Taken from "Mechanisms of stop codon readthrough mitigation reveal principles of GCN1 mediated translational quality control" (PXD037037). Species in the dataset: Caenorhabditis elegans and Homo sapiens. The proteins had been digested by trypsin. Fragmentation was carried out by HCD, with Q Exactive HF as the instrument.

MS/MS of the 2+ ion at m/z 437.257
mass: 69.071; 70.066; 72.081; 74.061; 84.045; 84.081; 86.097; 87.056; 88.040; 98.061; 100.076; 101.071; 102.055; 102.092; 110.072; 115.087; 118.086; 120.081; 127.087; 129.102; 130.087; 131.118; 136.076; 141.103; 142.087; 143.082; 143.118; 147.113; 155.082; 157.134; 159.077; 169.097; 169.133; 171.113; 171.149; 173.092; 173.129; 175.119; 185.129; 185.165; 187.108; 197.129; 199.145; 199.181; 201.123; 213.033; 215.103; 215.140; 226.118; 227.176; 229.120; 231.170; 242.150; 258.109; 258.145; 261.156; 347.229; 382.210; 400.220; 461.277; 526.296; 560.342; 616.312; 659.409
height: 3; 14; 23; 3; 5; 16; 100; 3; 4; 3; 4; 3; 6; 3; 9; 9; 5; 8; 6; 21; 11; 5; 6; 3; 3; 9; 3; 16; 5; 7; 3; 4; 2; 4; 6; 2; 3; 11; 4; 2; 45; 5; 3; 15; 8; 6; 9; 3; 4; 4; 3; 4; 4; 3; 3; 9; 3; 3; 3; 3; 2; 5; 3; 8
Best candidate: DVVVNSIK
Estimated probability: 95%
Modifications: none; Matched intensity: 56%; Bonds covered: 5 of 7; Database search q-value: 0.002; Source protein: Torsin-like protein (ooc-5, Q95NU5); Residues: 85-92; Stretches of unproven order: D1-V2, S6-I7
Assigned peaks:
147.11: y1 +K
347.23: y3 +SI
461.28: y4 +N
560.34: y5 +V
659.41: y6 +V
215.10: b2 +DV
129.10: y1-H2O
130.09: y1-NH3
88.04: a1
187.11: a2
171.15: internal VV-CO
173.13: internal SI-CO
199.15: internal VV
201.12: internal SI
400.22: internal VVNS
72.08: immonium V
84.08: immonium K-NH3
86.10: immonium L/I
87.06: immonium N